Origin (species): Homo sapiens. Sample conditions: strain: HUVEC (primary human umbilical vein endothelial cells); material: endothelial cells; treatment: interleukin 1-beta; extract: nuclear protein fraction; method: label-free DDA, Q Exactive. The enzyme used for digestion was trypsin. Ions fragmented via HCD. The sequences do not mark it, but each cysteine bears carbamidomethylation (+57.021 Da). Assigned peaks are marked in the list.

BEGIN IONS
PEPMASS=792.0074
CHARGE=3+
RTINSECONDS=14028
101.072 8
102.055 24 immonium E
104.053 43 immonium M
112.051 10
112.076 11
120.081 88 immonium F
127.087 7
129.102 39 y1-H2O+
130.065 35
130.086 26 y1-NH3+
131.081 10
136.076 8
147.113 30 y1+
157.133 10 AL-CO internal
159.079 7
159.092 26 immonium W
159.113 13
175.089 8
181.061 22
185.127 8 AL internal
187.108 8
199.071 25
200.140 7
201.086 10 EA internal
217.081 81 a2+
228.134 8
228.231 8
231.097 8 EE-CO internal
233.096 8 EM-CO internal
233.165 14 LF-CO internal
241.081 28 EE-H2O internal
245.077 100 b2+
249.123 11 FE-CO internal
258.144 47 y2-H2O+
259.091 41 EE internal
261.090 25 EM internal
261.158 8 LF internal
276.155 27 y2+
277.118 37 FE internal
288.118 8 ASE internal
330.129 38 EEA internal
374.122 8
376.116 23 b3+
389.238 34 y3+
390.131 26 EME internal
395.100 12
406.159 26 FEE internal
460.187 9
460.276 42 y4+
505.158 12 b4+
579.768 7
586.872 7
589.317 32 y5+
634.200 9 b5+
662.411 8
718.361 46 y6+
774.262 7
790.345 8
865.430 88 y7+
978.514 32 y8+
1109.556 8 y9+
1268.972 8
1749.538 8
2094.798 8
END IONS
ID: DEMEEWSASEAMLFEEALEK - 0.99
PTMs: none | Theoretical neutral mass: 2373.0028 Da | Explained intensity: 80% | Bond coverage: 13 of 19 | Source protein: Metastasis-associated protein MTA2 (MTA2, O94776) | Residues: 263-282